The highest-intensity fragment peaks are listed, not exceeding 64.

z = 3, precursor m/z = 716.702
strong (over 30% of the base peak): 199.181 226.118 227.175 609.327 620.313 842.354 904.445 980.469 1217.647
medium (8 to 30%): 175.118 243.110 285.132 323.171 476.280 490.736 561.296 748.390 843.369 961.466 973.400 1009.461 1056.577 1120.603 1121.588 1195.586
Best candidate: LLNPTNNSVSKPEYDLSTR (prob. 90%)
PTMs: none
Molecular formula: C92H150N26O33
Monoisotopic mass: 2147.0859 Da
Matched intensity: 41%
Backbone bonds with an ion: 6 of 18
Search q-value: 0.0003
Precursor neutral mass: 2147.084 Da
Peak identities:
175.118	y_1+
476.280	y_4+
980.469	y_8+
490.736	y_8++
1195.586	y_10+
904.445	y_16++
961.466	y_17++
227.175	b_2+
199.181	a_2+

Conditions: This sample is of Saccharomyces cerevisiae origin. Sample conditions: strain: BY4741; material: cells; genotype: ARD1-protein A tagged; treatment: bait Ard1p (NatA); extract: IgG affinity purification of translating ribosomes (sel-TRAP). The proteins were cleaved with trypsin. Spectra from Q Exactive, fragmentation method HCD.